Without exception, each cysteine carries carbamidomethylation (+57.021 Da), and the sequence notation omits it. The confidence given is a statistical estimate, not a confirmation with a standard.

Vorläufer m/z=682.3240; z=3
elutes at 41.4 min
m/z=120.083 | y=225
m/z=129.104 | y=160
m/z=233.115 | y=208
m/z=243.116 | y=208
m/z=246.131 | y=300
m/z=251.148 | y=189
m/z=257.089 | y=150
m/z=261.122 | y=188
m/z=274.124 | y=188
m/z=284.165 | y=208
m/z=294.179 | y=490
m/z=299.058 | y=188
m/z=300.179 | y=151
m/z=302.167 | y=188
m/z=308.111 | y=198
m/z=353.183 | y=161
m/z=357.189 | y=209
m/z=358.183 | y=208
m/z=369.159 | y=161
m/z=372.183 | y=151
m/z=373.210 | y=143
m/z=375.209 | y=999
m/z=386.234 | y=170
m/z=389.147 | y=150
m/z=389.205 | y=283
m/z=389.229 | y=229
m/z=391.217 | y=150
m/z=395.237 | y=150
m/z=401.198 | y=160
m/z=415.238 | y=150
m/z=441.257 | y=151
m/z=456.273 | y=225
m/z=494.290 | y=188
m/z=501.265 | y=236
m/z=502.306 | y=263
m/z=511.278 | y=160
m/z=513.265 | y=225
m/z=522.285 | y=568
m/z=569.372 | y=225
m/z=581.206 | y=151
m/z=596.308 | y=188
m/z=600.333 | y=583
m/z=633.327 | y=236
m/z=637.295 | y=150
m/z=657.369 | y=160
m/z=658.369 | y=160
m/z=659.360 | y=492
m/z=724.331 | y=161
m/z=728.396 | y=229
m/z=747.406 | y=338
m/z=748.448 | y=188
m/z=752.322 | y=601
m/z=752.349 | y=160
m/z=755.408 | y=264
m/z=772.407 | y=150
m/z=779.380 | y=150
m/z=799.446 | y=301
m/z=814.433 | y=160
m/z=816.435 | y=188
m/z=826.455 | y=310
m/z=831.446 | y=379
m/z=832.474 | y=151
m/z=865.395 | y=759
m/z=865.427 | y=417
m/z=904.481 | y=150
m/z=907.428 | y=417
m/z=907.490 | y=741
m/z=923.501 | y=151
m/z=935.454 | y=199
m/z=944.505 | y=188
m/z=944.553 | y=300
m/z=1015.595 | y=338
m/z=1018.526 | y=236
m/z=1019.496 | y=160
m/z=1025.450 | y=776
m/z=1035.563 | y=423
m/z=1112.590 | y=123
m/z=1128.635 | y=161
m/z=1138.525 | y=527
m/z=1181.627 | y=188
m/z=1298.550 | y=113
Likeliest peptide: KVDSAVFCLCLDDFPMK
Chance of being right: 99%
Formula: C90H141N21O27S3; Theoretical neutral mass: 2043.9468 Da; Precursor error: +1.7 ppm; Bond coverage: 9 of 16; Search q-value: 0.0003; Source protein: Carnitine O-palmitoyltransferase 2, mitochondrial (Cpt2, P52825); Protein's organism: Mus musculus; Precursor neutral mass: 2043.950 Da; Order not shown by the fragments: K1-A5, D13-F14, P15-K17
Annotated peaks:
y3: 375.209
y8: 1025.450
y6: 752.322
b6: 600.333
y9: 1138.525
y7: 865.427
b8: 907.428
b7: 747.406
b5: 501.265
immonium F: 120.083
y3-NH3: 358.183
y2-NH3: 261.122
int(CLD): 389.147
y5: 637.295
y10: 1298.550

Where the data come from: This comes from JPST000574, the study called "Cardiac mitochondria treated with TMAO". Organism of origin: Mus musculus. The study asks whether trimethylamine N-oxide (TMAO), elevated when brown adipose tissue fails in heart failure, impairs cardiac mitochondria. Cardiac mitochondrial fractions from wild-type mice infused with TMAO or PBS were separated by SDS-PAGE; each lane was cut into 7 gel sections and each section digested and injected in duplicate. The sample: run type: fraction series; material: cardiac mitochondria; extract: SDS-PAGE in-gel tryptic digest. Proteins were cut into peptides with trypsin. The mass spectrometer was TripleTOF 5600.